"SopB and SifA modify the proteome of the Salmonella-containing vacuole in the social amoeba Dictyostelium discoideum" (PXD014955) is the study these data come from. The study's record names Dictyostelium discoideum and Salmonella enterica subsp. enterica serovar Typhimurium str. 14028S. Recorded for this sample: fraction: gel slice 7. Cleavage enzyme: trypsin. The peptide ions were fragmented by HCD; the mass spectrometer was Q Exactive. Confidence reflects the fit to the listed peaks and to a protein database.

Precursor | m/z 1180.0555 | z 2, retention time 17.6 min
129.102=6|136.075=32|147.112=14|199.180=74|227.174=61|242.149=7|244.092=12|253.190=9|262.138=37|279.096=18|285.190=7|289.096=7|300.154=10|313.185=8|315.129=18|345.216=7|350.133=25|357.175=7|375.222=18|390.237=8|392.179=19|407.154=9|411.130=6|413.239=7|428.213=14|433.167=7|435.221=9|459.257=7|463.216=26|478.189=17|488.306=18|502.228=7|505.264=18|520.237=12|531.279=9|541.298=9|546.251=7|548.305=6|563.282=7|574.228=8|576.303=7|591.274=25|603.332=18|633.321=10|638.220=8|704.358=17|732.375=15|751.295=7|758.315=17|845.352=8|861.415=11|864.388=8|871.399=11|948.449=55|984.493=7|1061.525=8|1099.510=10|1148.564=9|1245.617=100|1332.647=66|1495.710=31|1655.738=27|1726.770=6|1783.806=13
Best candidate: IIYDAGAC(+57.02)YSPSISEEDLIN(+0.98)K
Certainty: 99%
Other possibilities: none
Mods: carbamidomethylation on C8 and deamidation on N20 | Formula: C103H159N23O38S | Theoretical neutral mass: 2358.0937 Da | Precursor mass error: +1.2 ppm | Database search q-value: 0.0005 | Protein match: Large ribosomal subunit protein uL10 (rplp0, P22685) | Location: 190-210 | Protein's organism: Dictyostelium discoideum | Precursor neutral mass: 2358.096 Da
What each peak is: 1245.62 y11; 199.18 a2; 1332.65 y12; 227.17 b2; 948.45 y8; 262.14 y2; 136.08 immonium Y; 1495.71 y13; 1655.74 y14; 463.22 int(IYDA); 350.13 int(YDA); 392.18 int(IYD); 279.10 int(YD); 315.13 int(DAGA); 488.31 y4; 375.22 y3; 603.33 y5; 505.26 b4; 704.36 b7; 732.38 y6; 147.11 y1; 1783.81 y16; 244.09 int(DAG); 861.42 y7; 633.32 b6; 1148.56 y10; 407.15 int(YDAG); 864.39 b8; 1061.53 y9; 390.24 b3; 289.10 int(GAC(+57.02)); 576.30 b5; 411.13 int(C(+57.02)YS); 129.10 y1-H2O; 1726.77 y15; 548.31 a5